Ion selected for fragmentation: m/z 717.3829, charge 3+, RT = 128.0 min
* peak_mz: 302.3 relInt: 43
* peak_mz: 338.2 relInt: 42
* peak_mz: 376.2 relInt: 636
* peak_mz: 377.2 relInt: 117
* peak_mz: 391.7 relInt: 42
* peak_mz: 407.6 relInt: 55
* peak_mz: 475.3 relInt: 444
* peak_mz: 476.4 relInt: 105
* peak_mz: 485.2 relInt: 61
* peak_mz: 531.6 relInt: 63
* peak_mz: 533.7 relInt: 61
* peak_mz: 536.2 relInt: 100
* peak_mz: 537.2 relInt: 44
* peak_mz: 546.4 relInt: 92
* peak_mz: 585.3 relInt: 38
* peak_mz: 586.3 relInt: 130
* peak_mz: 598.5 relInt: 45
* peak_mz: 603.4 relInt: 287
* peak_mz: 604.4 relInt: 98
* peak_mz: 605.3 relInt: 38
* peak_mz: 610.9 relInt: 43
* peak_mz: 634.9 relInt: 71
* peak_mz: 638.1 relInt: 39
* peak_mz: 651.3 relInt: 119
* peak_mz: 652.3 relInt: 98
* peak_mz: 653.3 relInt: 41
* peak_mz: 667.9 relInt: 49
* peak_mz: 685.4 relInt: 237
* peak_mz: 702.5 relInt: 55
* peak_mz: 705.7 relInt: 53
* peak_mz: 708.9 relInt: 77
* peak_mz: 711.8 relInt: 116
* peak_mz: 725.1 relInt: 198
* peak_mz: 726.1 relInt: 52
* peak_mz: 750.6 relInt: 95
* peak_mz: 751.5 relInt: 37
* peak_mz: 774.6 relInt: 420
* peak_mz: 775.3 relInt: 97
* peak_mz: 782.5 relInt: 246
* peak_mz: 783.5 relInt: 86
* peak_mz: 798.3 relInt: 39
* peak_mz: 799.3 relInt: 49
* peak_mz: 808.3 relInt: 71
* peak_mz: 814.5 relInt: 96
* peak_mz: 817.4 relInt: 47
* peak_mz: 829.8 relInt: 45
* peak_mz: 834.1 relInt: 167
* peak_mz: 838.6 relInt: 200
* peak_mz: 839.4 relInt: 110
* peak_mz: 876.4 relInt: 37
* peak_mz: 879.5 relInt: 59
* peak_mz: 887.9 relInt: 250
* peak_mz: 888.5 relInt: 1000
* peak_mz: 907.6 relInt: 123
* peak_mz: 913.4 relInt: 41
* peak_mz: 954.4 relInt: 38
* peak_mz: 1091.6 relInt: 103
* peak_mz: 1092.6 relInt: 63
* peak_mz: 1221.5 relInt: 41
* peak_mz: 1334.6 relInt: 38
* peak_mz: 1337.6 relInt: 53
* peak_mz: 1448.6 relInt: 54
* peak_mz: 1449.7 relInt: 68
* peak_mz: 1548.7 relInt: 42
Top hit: FFLQDPQSQELDVQVK[TMT6plex]
Posterior probability: 0.99
Modified residues: a TMT 6/10/11-plex tag on K16; Formula: C95[13C]4H153N22[15N]O30; Precursor error: +0.5 ppm; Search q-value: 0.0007; Protein: Extended synaptotagmin-1 (ESYT1, Q9BSJ8); Protein positions: 531-546; Species: Homo sapiens; Observed mass: 2149.127 Da
Fragment annotation:
* peak_mz: 302.3 relInt: 43 assignment: y3²⁺
* peak_mz: 338.2 relInt: 42 assignment: ?
* peak_mz: 376.2 relInt: 636 assignment: y1
* peak_mz: 377.2 relInt: 117 assignment: y1 iso1
* peak_mz: 391.7 relInt: 42 assignment: ?
* peak_mz: 407.6 relInt: 55 assignment: ?
* peak_mz: 475.3 relInt: 444 assignment: y2
* peak_mz: 476.4 relInt: 105 assignment: y2 iso1
* peak_mz: 485.2 relInt: 61 assignment: ?
* peak_mz: 531.6 relInt: 63 assignment: ?
* peak_mz: 533.7 relInt: 61 assignment: ?
* peak_mz: 536.2 relInt: 100 assignment: b4
* peak_mz: 537.2 relInt: 44 assignment: ?
* peak_mz: 546.4 relInt: 92 assignment: b9²⁺
* peak_mz: 585.3 relInt: 38 assignment: ?
* peak_mz: 586.3 relInt: 130 assignment: y3-NH3
* peak_mz: 598.5 relInt: 45 assignment: ?
* peak_mz: 603.4 relInt: 287 assignment: y3
* peak_mz: 604.4 relInt: 98 assignment: y3 iso1
* peak_mz: 605.3 relInt: 38 assignment: ?
* peak_mz: 610.9 relInt: 43 assignment: b10²⁺
* peak_mz: 634.9 relInt: 71 assignment: ?
* peak_mz: 638.1 relInt: 39 assignment: y9²⁺
* peak_mz: 651.3 relInt: 119 assignment: b5
* peak_mz: 652.3 relInt: 98 assignment: ?
* peak_mz: 653.3 relInt: 41 assignment: ?
* peak_mz: 667.9 relInt: 49 assignment: ?
* peak_mz: 685.4 relInt: 237 assignment: y4-NH3
* peak_mz: 702.5 relInt: 55 assignment: y4
* peak_mz: 705.7 relInt: 53 assignment: ?
* peak_mz: 708.9 relInt: 77 assignment: ?
* peak_mz: 711.8 relInt: 116 assignment: ?
* peak_mz: 725.1 relInt: 198 assignment: b12²⁺
* peak_mz: 726.1 relInt: 52 assignment: ?
* peak_mz: 750.6 relInt: 95 assignment: y11²⁺
* peak_mz: 751.5 relInt: 37 assignment: ?
* peak_mz: 774.6 relInt: 420 assignment: b13²⁺
* peak_mz: 775.3 relInt: 97 assignment: ?
* peak_mz: 782.5 relInt: 246 assignment: ?
* peak_mz: 783.5 relInt: 86 assignment: ?
* peak_mz: 798.3 relInt: 39 assignment: ?
* peak_mz: 799.3 relInt: 49 assignment: ?
* peak_mz: 808.3 relInt: 71 assignment: y12²⁺
* peak_mz: 814.5 relInt: 96 assignment: ?
* peak_mz: 817.4 relInt: 47 assignment: y5
* peak_mz: 829.8 relInt: 45 assignment: ?
* peak_mz: 834.1 relInt: 167 assignment: ?
* peak_mz: 838.6 relInt: 200 assignment: b14²⁺
* peak_mz: 839.4 relInt: 110 assignment: ?
* peak_mz: 876.4 relInt: 37 assignment: b7
* peak_mz: 879.5 relInt: 59 assignment: ?
* peak_mz: 887.9 relInt: 250 assignment: b15²⁺
* peak_mz: 888.5 relInt: 1000 assignment: ?
* peak_mz: 907.6 relInt: 123 assignment: ?
* peak_mz: 913.4 relInt: 41 assignment: ?
* peak_mz: 954.4 relInt: 38 assignment: ?
* peak_mz: 1091.6 relInt: 103 assignment: ?
* peak_mz: 1092.6 relInt: 63 assignment: ?
* peak_mz: 1221.5 relInt: 41 assignment: ?
* peak_mz: 1334.6 relInt: 38 assignment: ?
* peak_mz: 1337.6 relInt: 53 assignment: ?
* peak_mz: 1448.6 relInt: 54 assignment: b12
* peak_mz: 1449.7 relInt: 68 assignment: ?
* peak_mz: 1548.7 relInt: 42 assignment: ?

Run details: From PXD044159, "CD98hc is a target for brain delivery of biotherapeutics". In terms of species, the sample is from Homo sapiens. Protein digestion was performed with trypsin. Fragment spectra were generated by CID and measured on Orbitrap Fusion. Fragments were measured at unit resolution, so match them within 0.5 m/z.